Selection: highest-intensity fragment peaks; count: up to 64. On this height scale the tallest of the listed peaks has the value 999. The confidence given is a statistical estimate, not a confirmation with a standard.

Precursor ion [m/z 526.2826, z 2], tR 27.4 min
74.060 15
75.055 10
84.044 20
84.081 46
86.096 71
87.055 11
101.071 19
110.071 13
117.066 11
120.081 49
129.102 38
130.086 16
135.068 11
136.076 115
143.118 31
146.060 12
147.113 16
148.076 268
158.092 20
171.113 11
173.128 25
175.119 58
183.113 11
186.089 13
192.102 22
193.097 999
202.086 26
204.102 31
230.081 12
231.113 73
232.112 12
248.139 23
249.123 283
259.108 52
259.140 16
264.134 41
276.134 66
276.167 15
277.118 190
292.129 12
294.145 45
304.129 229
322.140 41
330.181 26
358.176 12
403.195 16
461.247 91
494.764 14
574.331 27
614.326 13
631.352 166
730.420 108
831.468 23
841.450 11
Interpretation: (cam)-YTVGLGQTR
How sure: probable
PTMs: carbamidomethylation on the N-terminus
Monoisotopic mass: 1050.5458 Da
Precursor mass error: +4.6 ppm
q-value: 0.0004
Annotated peaks: a1 (193.097) | b2-H2O (304.129) | y6 (631.352) | Imm-Y (136.076) | y7 (730.420) | y4 (461.247) | Imm-L/I (86.096) | y1 (175.119) | a2 (294.145) | b2 (322.140) | int(GL-CO) (143.118) | y5 (574.331) | y8 (831.468) | y1-NH3 (158.092) | Imm-Q-NH3 (84.044) | Imm-Q (101.071) | b3-H2O (403.195) | y2-NH3 (259.140) | Imm-T (74.060) | y2 (276.167) | int(GQ) (186.089) | y6-NH3 (614.326) | int(GL) (171.113)

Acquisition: Peptides were produced with trypsin as the protease. The experiment used HCD for fragmentation.